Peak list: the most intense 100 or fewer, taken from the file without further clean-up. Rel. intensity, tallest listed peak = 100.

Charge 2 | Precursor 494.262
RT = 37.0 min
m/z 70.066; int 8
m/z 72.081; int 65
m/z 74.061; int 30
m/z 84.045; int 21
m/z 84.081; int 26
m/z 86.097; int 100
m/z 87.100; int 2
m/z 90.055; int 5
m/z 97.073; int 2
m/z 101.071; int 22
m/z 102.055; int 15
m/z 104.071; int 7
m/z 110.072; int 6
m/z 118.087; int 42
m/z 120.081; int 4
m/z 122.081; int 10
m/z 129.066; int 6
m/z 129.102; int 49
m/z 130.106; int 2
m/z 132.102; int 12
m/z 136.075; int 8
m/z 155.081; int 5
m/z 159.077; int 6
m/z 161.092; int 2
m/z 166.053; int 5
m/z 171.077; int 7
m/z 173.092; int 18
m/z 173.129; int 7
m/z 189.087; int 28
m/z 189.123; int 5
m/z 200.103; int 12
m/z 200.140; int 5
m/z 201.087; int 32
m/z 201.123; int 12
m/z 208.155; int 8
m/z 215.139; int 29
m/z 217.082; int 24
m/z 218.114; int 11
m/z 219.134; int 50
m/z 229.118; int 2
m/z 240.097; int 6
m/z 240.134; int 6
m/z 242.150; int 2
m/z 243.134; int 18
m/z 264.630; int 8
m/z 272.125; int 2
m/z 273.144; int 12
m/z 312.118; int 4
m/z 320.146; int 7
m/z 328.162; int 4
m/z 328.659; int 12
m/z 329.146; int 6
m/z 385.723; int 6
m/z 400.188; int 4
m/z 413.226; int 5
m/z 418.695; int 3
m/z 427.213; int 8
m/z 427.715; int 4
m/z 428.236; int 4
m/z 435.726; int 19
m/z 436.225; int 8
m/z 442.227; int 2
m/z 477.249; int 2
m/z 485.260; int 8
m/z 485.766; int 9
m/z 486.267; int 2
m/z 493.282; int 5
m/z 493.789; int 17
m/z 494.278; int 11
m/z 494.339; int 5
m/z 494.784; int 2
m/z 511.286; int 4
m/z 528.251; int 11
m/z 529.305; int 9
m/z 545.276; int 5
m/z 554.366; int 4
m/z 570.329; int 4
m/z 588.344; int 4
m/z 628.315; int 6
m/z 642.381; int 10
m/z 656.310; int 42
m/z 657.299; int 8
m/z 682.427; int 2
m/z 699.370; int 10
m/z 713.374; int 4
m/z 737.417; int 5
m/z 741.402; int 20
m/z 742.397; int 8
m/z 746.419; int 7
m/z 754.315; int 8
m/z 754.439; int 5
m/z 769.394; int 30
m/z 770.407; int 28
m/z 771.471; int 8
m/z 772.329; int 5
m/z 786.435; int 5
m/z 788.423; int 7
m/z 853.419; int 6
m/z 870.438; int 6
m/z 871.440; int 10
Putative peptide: RENQQITV
Posterior probability: 0.90
Mods: none | Molecular formula: C40H70N14O15 | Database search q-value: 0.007 | Precursor neutral mass: 986.509 Da | Residues the ladder does not order: R1-Q4
Fragment assignments:
  72.081 immonium V
  74.061 immonium T
  84.045 immonium E-H2O
  86.097 immonium L/I
  87.100 immonium L/I iso1
  101.071 immonium Q
  102.055 immonium E
  118.087 y1
  201.123 y2-H2O
  219.134 y2
  264.630 b4++
  320.146 b5-NH3++
  328.659 b5++
  427.213 b7-NH3++
  427.715 b7-NH3++ iso1
  435.726 b7++
  436.225 b7++ iso1
  485.260 precursor-H2O++
  485.766 precursor-H2O++ iso1
  486.267 precursor-H2O++ iso2
  528.251 b4
  570.329 y5-H2O
  628.315 a5
  656.310 b5
  741.402 a6
  769.394 b6
  853.419 b7-NH3
  870.438 b7

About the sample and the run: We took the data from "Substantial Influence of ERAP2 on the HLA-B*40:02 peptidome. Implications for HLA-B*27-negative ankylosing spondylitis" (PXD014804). Sample origin: Homo sapiens. Recorded for this sample: strain: HMy2.C1R transfected with HLA-B*40:02; material: B lymphoblastoid cells; extract: HLA class I-bound peptides (W6/32 immunoaffinity, acid elution). A protease was not used on the sample before the peptides were measured. MS/MS on Q Exactive, fragmentation by HCD.